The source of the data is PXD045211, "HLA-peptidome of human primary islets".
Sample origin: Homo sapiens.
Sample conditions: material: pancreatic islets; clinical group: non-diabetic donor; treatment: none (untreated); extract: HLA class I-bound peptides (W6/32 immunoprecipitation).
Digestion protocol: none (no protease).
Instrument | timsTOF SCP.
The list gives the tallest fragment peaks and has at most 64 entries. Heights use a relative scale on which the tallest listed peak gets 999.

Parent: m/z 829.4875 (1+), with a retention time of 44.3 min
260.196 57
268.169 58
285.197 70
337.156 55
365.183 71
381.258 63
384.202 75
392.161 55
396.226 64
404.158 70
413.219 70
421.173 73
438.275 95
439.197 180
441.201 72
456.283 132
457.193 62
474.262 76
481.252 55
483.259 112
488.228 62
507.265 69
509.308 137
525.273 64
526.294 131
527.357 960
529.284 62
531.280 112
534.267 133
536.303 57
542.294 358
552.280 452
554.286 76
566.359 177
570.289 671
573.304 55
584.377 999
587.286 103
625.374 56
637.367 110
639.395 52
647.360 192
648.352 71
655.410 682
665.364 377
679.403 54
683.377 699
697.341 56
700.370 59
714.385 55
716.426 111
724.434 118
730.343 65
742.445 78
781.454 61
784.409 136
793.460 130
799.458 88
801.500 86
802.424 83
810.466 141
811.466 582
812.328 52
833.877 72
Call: SSAGPGLLK (prob. 0.99)
Mods: none
Elemental formula: C36H64N10O12
Monoisotopic mass: 828.4705 Da
Error: +11.7 ppm
Explained intensity: 60%
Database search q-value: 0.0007
Observed mass: 828.480 Da
Ion assignments:
- 584.377: y6
- 527.357: y5
- 683.377: b8
- 655.410: y7
- 570.289: b7
- 811.466: precursor-H2O
- 552.280: b7-H2O
- 665.364: b8-H2O
- 542.294: a7
- 439.197: b6-H2O
- 724.434: y8-H2O
- 742.445: y8
- 268.169: int PGL
- 260.196: y2